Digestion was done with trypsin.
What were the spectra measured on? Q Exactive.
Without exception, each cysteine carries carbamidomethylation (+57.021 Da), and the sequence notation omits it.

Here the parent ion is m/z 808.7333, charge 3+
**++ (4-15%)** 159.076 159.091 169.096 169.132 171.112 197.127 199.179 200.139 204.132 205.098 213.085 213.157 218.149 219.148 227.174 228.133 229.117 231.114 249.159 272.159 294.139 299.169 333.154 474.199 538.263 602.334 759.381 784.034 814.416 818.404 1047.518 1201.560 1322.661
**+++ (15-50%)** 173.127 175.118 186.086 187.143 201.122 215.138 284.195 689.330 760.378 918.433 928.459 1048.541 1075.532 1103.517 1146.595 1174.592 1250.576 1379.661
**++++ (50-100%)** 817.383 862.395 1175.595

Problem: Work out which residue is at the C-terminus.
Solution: Lysine, i.e. K.

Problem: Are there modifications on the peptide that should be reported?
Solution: Modifications to report: none.

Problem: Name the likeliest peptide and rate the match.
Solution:
* GQIFRPDNFVFGQTGAGNNWAK (99%)

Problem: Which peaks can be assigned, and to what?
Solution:
218.149,y2
689.330,y6
760.378,y7
817.383,y8
918.433,y9
1103.517,y11
1250.576,y12
186.086,b2
299.169,b3
602.334,b5
814.416,b7
928.459,b8
1075.532,b9
538.263,b9 2+
1174.592,b10
200.139,y2-H2O
201.122,y2-NH3
1146.595,a10
159.076,int. TG
205.098,int. FG
213.085,int. PD
333.154,int. FGQ
474.199,int. PDNF
159.091,imm. W
1175.595,b10 isotope

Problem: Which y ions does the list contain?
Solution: y2, y6, y7, y8, y9, y11 and y12.

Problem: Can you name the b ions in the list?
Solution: b2, b3, b5, b7, b8, b9 and b10.

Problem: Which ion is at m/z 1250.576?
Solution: m/z 1250.576 is identified as y12, representing the last 12 residues (FGQTGAGNNWAK), charge 1+.